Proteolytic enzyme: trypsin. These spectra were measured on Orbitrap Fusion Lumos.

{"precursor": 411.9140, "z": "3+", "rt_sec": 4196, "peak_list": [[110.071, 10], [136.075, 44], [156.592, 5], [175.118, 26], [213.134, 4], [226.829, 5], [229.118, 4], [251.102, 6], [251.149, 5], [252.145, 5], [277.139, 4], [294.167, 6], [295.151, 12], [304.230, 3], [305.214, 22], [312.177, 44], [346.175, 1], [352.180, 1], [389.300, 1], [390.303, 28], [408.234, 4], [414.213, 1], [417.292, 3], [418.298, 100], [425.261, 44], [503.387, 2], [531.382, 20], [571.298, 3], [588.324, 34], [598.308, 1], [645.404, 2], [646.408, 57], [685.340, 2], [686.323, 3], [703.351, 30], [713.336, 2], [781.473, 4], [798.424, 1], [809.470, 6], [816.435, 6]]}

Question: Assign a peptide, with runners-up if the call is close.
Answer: [+304.2071]-LLDYLHR
Reliability: 0.99

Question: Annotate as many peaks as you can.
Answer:
110.07,H immonium
136.08,Y immonium
156.59,y2(2+)
175.12,y1
213.13,y3(2+)
229.12,internal-LD
251.15,internal-LH
294.17,y2-H2O
295.15,y2-NH3
305.21,whole tag
312.18,y2
352.18,y5(2+)
390.30,a1
408.23,y3-NH3
414.21,internal-YLH
418.30,b1
425.26,y3
503.39,a2
531.38,b2
571.30,y4-NH3
588.32,y4
646.41,b3
685.34,y5-H2O
686.32,y5-NH3
703.35,y5
781.47,a4
798.42,y6-H2O
809.47,b4
816.44,y6

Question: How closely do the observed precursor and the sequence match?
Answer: Calc. m/z 411.9140, error 0.0 ppm.

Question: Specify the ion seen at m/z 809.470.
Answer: Peak m/z 809.470 -> b4: the first 4 residues (LLDY), charge 1+.

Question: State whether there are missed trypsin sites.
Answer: None were missed.

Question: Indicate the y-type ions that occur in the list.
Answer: y1, y2, y3, y4, y5 and y6.